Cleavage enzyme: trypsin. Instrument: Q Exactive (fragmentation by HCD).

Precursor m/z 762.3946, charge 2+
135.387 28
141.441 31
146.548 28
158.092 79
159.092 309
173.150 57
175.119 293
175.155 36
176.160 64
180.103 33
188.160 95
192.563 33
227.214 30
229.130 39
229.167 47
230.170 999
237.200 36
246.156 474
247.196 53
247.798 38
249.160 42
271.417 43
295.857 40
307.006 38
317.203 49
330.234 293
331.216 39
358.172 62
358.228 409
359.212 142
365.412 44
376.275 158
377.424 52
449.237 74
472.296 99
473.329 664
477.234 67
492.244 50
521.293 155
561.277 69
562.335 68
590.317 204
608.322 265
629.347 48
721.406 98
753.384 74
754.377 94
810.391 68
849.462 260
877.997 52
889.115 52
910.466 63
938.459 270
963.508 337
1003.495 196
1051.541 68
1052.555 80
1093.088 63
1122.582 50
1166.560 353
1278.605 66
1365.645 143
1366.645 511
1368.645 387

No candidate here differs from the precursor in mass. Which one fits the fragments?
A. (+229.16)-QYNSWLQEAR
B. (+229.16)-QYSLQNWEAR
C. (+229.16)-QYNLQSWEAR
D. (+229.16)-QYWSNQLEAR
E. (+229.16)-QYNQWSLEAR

Answer: B

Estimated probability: 99%
Annotated peaks: 158.092 y_1-NH3, 159.092 W immonium, 175.119 y_1, 229.130 y_2-NH3, 230.170 intact tag, 246.156 y_2, 330.234 a_1, 358.172 y_3-NH3, 358.228 b_1, 492.244 YSLQ internal, 521.293 b_2, 561.277 y_4, 590.317 b_3-H2O, 608.322 b_3, 721.406 b_4, 753.384 precursor-H2O++, 849.462 b_5, 963.508 b_6, 1003.495 y_8, 1166.560 y_9